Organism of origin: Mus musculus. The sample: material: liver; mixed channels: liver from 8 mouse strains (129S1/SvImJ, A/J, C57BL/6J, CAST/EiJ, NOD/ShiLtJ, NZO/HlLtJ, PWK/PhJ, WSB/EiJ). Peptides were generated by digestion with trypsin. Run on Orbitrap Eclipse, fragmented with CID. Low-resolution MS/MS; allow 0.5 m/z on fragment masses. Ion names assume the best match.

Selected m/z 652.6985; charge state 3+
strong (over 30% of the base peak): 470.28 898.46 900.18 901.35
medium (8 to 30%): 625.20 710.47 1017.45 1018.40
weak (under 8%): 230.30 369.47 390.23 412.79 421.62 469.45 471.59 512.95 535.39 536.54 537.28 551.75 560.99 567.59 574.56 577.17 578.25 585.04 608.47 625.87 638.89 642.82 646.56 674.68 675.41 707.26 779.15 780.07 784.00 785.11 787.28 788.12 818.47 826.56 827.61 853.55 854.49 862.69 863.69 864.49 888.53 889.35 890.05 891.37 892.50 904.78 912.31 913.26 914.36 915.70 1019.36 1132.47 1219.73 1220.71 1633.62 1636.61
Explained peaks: 537.28 is y5 | 608.47 is y6 +A | 707.26 is y7 +V | 854.49 is y8 +F | 1017.45 is y9 +Y | 1132.47 is y10 +D | 1219.73 is y11 +S | 369.47 is b1(2+) +[+304.2071]-K[+304.2071] | 470.28 is b3(2+) +SD | 551.75 is b4(2+) +Y | 625.20 is b5(2+) +F | 710.47 is b7(2+) +VA | 784.00 is b8(2+) +F | 891.37 is b11(2+) +SAG | 818.47 is b9-H2O(2+) | 1018.40 is y9+i | 1220.71 is y11+i
Candidate peptides:
* [+304.2071]-K[+304.2071]SDYFVAFSAGR | 99%
Elemental formula: C78[13C]14H140N18[15N]4O24
Calculated monoisotopic mass: 1955.0762 Da
Mass error: -1.3 ppm
Bond coverage: 9 of 11
Protein match: Cytochrome P450 2C70 (Cyp2c70, Q91W64)
Position in protein: 420-431
Precursor neutral mass: 1955.074 Da